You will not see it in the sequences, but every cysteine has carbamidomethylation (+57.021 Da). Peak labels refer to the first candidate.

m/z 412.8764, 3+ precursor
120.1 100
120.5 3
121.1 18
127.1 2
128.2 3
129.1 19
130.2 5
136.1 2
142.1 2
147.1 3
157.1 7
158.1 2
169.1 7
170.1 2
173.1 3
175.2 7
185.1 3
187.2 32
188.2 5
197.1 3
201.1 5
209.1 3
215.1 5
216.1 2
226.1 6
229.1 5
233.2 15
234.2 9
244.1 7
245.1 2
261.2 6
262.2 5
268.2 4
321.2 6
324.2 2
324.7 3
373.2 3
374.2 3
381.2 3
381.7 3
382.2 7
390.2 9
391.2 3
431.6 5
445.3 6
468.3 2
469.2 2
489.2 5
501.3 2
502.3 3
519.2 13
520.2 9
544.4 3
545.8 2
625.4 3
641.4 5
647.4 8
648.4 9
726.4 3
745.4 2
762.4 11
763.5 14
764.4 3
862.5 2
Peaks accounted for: y1 at 175.2 | y3 at 390.2 | y4 at 519.2 | y5 at 647.4 | y5^2 at 324.2 | y6 at 762.4 | b2 at 261.2 | y1-18 at 157.1 | y4-17 at 502.3 | a2 at 233.2 | Imm-F at 120.1
Candidate: FLDVDKEQSR
Probability correct: 99%
Other contenders: none
Molecular formula: C53H85N15O19
Precursor mass error: -5.8 ppm
Share of listed intensity explained: 40%
Bond coverage: 6 of 9
Protein: S1 motif domain-containing protein (AB1Y20_011574, A0AB34IJT1)
Protein's organism: Prymnesium parvum
Order taken from the database: F1-L2, D3-V4, Q8-S9

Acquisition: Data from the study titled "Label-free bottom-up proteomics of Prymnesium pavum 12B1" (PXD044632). Source species: Prymnesium parvum. The sample: strain: 12B1; material: lyophilized cell pellet; extract: tryptic peptides (urea/SDS lysate). Peptides were generated by digestion with trypsin. Spectra were acquired by HCD fragmentation; the instrument was Orbitrap Fusion. Fragment m/z values are accurate only to about 0.5.